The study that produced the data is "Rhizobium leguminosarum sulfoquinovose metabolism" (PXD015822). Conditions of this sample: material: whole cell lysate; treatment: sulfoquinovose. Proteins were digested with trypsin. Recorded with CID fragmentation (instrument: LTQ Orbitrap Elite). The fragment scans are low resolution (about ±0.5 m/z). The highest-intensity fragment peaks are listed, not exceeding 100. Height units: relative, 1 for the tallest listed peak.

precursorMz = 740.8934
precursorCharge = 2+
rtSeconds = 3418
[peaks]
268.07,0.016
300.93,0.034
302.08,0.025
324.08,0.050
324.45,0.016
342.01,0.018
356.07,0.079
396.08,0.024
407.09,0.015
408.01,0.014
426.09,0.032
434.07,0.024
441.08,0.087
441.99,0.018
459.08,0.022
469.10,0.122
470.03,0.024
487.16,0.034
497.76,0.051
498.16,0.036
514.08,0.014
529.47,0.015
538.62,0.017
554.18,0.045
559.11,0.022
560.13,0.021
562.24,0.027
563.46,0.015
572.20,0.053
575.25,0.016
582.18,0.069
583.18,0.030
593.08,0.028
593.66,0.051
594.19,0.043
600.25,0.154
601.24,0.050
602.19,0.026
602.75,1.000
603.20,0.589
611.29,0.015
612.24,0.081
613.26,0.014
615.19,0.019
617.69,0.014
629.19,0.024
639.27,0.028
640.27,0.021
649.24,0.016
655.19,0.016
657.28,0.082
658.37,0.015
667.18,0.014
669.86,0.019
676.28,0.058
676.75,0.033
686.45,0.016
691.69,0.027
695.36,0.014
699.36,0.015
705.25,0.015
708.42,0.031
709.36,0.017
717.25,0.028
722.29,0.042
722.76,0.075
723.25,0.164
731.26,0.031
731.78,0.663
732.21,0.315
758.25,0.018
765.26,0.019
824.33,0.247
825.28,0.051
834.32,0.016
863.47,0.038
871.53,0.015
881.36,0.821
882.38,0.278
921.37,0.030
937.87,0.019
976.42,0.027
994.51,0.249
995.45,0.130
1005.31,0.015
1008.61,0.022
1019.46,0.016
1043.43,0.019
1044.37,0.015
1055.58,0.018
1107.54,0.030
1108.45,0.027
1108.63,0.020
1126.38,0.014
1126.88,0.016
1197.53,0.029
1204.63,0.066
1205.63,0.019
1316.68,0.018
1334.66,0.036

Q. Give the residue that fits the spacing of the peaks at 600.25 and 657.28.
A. The match is glycine (G): gap 57.03, residue mass 57.02.

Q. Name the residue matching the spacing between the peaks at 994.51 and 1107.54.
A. Measured gap 113.03 versus residue mass 113.08: a match to leucine or isoleucine (L/I).

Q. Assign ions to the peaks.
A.
m/z 426.09: y4
m/z 612.24: y6 +SV
m/z 824.33: y8 +PD
m/z 881.36: y9 +G
m/z 441.08: y9^2
m/z 994.51: y10 +L
m/z 497.76: y10^2
m/z 1107.54: y11 +I
m/z 1204.63: y12 +P
m/z 602.75: y12^2
m/z 676.28: y13^2 +F
m/z 487.16: b4
m/z 600.25: b5 +L
m/z 657.28: b6 +G
m/z 1197.53: b12
m/z 976.42: y10-H2O
m/z 356.07: b3-H2O
m/z 469.10: b4-H2O
m/z 582.18: b5-H2O
m/z 639.27: b6-H2O
m/z 572.20: a5
m/z 731.78: prec-H2O^2
m/z 470.03: b4-H2O 13C
m/z 583.18: b5-H2O 13C
m/z 601.24: b5 13C
m/z 613.26: y6 13C
m/z 658.37: b6 13C
m/z 825.28: y8 13C
m/z 882.38: y9 13C
m/z 995.45: y10 13C
m/z 1205.63: y12 13C

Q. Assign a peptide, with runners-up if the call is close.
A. EFPILGPDSVAAHK (99%)

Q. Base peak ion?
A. Peak at m/z 602.75, assigned y12^2: the last 12 residues (PILGPDSVAAHK), charge 2+.

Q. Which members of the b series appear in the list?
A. b4, b5, b6 and b12.

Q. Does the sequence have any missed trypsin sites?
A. None were missed.